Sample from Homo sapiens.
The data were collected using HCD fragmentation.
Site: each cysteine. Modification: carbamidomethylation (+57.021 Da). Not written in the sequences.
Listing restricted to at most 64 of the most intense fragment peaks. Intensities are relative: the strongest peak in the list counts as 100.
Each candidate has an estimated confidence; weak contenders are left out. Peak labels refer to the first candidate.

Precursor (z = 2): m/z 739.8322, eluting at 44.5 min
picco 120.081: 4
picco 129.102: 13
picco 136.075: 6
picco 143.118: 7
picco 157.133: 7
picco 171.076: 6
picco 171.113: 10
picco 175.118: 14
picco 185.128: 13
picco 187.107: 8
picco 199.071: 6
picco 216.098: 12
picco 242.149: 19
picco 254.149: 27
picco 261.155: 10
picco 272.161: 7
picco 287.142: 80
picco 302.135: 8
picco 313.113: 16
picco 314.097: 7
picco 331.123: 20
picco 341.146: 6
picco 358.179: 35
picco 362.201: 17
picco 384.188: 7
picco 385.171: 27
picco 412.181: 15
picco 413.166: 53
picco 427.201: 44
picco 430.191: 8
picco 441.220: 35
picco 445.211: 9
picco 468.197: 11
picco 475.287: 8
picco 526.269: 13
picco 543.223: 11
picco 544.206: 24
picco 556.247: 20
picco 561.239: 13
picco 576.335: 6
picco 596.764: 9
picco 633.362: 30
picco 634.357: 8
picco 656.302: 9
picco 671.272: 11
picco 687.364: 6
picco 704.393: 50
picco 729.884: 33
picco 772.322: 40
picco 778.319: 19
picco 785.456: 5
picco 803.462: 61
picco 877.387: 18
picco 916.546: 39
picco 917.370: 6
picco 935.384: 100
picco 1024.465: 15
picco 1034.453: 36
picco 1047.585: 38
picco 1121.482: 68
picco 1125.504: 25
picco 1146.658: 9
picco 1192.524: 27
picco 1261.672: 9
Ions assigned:
136.075: imm(Y)
157.133: int. LA-CO
175.118: y1
185.128: int. LA
187.107: int. SV
254.149: int. LAS-H2O
272.161: int. LAS
287.142: b2
358.179: b3
427.201: b4-H2O
441.220: y3
445.211: b4
468.197: y7(2+)
526.269: b5-H2O
556.247: y4
596.764: y10(2+)
671.272: y5
772.322: y6
917.370: y7-H2O
935.384: y7
1034.453: y8
1121.482: y9
1192.524: y10
Plausible peptides:
  [+42.0106]-MLASVYTDDHER [near certain, 99%]
Modifications: acetylation on the N-terminus | Calculated mass: 1477.6507 Da | Error: -0.6 ppm | Intensity explained: 47% | Bonds covered: 9 of 11 | Source protein: Chromaffin granule amine transporter (SLC18A1, P54219) | Location: 214-225 | Taxon: Homo sapiens | Order taken from the database: M1-L2, H10-E11